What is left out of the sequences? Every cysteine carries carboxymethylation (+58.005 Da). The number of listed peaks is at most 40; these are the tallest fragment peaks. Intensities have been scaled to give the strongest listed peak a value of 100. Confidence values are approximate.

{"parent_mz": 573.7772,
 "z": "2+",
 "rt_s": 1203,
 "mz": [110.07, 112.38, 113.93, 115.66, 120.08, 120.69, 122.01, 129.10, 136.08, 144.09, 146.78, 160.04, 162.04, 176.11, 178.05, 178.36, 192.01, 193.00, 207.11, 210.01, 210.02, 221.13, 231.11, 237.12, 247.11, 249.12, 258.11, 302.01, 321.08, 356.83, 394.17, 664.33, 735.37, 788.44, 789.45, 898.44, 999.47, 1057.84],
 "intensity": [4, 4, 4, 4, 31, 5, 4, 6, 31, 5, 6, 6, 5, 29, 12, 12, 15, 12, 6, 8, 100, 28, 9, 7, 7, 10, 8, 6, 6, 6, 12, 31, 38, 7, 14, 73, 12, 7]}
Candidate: FTYAGCLSVK (probable, 90%)
Molecular formula: C52H79N11O16S; Calculated mass: 1145.5427 Da; Precursor mass error: -2.5 ppm; Explained intensity: 48%; Bond coverage: 4 of 9; Order taken from the database: G5-K10
Peak assignments:
  120.08 imm F
  129.10 y1-H2O+
  136.08 imm Y
  221.13 a2+
  231.11 b2-H2O+
  249.12 b2+
  394.17 b3-H2O+
  664.33 y6+
  735.37 y7+
  898.44 y8+
  999.47 y9+

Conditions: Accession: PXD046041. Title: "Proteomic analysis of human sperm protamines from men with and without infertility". Taxon: Homo sapiens. Conditions of this sample: material: sperm; extract: acid-extracted protamines, gel bands of protamine 1 and 2. For digestion, trypsin was used. Acquisition was done on Orbitrap Fusion Lumos.